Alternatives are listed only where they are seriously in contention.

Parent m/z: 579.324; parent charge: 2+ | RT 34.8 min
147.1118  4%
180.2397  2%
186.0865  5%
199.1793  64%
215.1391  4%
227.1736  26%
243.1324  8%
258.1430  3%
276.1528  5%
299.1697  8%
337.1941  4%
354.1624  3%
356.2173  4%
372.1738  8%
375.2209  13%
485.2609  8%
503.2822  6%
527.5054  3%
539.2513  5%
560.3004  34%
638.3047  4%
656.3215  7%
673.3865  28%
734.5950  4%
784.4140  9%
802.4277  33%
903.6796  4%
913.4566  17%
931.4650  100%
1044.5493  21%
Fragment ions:
  147.1118 y(1)
  276.1528 y(2)
  802.4277 y(7)
  931.4650 y(8)
  1044.5493 y(9)
  227.1736 b(2)
  356.2173 b(3)
  258.1430 y(2)-H2O
  784.4140 y(7)-H2O
  913.4566 y(8)-H2O
  199.1793 a(2)
  215.1391 int. LE-CO
  243.1324 int. LE
Shortlist:
1. LLEVAVEQEK, near certain, 99%
Modifications: none | Calculated monoisotopic mass: 1156.6340 Da | Explained intensity: 67% | Protein match: At4g13160 (At4g13160, Q9SVR1) | Order taken from the database: V4-Q8

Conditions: Taxon: Arabidopsis thaliana. Experimental condition: strain: PSB-D cell culture; material: cell suspension culture cells. Enzyme: trypsin. Acquired on Q Exactive.